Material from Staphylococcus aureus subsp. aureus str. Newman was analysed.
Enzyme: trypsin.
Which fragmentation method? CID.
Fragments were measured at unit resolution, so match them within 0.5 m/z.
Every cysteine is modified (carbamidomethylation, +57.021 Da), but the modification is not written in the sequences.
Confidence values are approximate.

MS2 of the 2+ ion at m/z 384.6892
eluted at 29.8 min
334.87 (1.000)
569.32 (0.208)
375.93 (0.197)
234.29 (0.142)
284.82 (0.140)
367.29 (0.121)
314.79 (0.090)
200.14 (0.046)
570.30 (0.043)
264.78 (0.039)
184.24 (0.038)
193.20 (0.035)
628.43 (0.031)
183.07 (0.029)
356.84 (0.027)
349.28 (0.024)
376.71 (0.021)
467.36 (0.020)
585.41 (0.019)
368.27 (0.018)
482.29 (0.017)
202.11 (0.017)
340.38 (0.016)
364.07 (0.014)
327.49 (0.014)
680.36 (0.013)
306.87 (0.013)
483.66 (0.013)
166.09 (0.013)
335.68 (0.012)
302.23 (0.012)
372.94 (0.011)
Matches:
1. AQSFGMK 0.98
PTMs: none
Chemical formula: C33H53N9O10S
Calculated monoisotopic mass: 767.3636 Da
Matched intensity: 63%
Bonds covered: 3 of 6
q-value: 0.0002
Organism: Staphylococcus aureus
Order not fixed by the main ion series: S3-F4, G5-K7
Fragment ions: 334.87 [y3+] | 569.32 [y5+] | 375.93 [precursor-H2O++] | 200.14 [b2+] | 570.30 [y5+ iso1] | 183.07 [b2-NH3+] | 349.28 [y6++]